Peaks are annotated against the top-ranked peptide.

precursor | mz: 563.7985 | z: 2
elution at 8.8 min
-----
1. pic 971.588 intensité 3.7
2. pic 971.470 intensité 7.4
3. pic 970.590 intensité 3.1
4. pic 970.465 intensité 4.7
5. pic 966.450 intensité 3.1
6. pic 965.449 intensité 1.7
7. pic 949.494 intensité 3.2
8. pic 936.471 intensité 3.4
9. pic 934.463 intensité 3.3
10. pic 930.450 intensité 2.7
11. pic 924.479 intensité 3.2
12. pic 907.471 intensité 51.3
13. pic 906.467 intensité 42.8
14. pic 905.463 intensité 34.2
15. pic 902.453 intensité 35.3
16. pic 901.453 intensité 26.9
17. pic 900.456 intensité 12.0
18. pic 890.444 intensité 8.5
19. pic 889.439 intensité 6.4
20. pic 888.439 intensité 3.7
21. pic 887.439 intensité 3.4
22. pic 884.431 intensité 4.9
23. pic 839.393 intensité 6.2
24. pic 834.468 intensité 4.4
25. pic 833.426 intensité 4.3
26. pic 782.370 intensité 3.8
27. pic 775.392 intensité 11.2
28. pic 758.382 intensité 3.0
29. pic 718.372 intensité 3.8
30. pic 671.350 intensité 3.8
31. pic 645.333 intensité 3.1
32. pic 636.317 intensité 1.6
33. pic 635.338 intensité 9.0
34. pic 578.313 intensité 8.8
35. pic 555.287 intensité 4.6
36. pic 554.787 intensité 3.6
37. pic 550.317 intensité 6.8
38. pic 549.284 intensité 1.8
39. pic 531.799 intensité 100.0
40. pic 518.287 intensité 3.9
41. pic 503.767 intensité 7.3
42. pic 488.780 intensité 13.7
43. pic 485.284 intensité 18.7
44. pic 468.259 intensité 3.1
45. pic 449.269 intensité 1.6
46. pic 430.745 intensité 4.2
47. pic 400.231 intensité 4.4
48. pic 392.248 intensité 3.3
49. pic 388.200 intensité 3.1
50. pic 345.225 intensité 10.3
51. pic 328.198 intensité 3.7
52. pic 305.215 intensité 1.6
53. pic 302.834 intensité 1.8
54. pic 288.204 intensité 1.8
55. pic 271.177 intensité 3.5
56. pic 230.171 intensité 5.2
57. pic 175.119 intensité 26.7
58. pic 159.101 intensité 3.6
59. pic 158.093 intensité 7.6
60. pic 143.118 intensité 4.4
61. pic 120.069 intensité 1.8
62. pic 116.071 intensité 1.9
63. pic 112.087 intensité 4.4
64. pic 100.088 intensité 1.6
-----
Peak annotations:
175.12  y1 +R
288.20  y2 +I
345.23  y3 +G
549.28  y5 +GM[Oxidation]
392.25  b1 +[TMTpro]-S
449.27  b2 +G
578.31  b3 +E
635.34  b4 +G
782.37  b5 +M[Oxidation]
839.39  b6 +G
158.09  y1-17
271.18  y2-17
328.20  y3-17
485.28  y5-64
671.35  y7-64
718.37  b5-64
775.39  b6-64
934.46  b7-18
550.32  a3
531.80  p-64^2
554.79  p-18^2
555.29  p-17^2
112.09  imm. R-17
305.22  tag ion
Peptide call: [TMTpro]-SGEGM[Oxidation]GIR - 0.99
Formula: C39[13C]7H80N12[15N]2O16S | Calculated monoisotopic mass: 1125.5773 Da | Precursor mass error: +4.6 ppm | Explained intensity: 42% | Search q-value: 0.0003 | Neutral mass: 1125.582 Da | Residues whose order the peaks leave open: none

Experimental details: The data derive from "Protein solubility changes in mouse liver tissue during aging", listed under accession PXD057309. The sample analysed here came from Mus musculus. Recorded for this sample: run type: fraction series; material: liver; fraction: 22. The enzyme used for digestion was trypsin. Spectra were recorded on Orbitrap Exploris 480 using HCD fragmentation.